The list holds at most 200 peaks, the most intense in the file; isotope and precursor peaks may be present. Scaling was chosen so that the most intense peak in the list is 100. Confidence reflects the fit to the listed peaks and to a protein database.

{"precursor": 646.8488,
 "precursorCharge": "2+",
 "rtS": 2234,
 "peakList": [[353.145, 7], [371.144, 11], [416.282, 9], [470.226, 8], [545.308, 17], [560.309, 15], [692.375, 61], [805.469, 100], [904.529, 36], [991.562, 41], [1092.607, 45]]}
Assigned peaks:
| m/z | ion |
|---|---|
| 545.308 | y4 |
| 692.375 | y5 |
| 805.469 | y6 |
| 904.529 | y7 |
| 991.562 | y8 |
| 1092.607 | y9 |
| 470.226 | b5-18 |
Suggested sequence: AETSVLFEQLR
Match probability: 0.99
Mods: none
Molecular formula: C57H93N15O19
Mass error: +4.5 ppm
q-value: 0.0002
Residues whose order the peaks leave open: A1-E2, E8-R11

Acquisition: Sample origin: Arabidopsis thaliana. Proteolytic enzyme: trypsin. The mass spectrometer was Q Exactive.